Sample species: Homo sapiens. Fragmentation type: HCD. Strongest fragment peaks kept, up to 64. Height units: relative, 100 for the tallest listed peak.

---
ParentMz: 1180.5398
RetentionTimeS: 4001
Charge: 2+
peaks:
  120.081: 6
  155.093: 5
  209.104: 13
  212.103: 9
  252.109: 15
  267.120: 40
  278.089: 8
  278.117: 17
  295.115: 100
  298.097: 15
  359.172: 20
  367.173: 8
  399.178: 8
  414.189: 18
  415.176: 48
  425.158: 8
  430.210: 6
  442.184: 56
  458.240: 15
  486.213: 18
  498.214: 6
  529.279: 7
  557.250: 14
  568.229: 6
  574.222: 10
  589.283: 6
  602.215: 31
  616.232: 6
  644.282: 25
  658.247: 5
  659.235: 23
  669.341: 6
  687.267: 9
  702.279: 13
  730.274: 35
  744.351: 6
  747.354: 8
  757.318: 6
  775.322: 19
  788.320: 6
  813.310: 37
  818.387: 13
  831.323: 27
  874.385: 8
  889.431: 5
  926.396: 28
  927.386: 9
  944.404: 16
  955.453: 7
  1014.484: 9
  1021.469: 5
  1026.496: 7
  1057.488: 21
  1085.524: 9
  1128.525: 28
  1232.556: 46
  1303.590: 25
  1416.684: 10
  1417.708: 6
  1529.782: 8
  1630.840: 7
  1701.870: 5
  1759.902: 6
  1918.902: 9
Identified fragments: y2 +C[+57.0215]V (278.117) | y3 +H (415.176) | y4 +A (486.213) | y5 +A (557.250) | y6 +S (644.282) | y7 +M (775.322) | y8 +V (874.385) | y9 +F (1021.469) | y11 +PN (1232.556) | y12 +A (1303.590) | y13 +I (1416.684) | y18 (1918.902) | b3 +[+43.0058]-GGH (295.115) | b4 +F (442.184) | b5 +C[+57.0215] (602.215) | b6 +G (659.235) | b7 +A (730.274) | b8 +T (831.323) | b9 +L (944.404) | b10 +I (1057.488) | b11 +A (1128.525) | y7-H2O (757.318) | b8-H2O (813.310) | b9-H2O (926.396) | a3 (267.120) | a4 (414.189) | a5 (574.222) | a7 (702.279) | internal AH (209.104) | internal PN (212.103) | internal HC[+57.0215] (298.097) | internal PNF (359.172) | internal SAAH (367.173) | internal APNF (430.210) | internal PNFV (458.240) | internal PNFVM (589.283) | immonium F (120.081)
What it could be:
1) [+43.0058]-GGHFC[+57.0215]GATLIAPNFVMSAAHC[+57.0215]V 99%
PTMs: carbamylation on the N-terminus, carbamidomethylation on C5 and carbamidomethylation on C21
Elemental formula: C102H154N30O29S3
Error: -0.4 ppm
Protein: Neutrophil elastase (ELANE, P08246)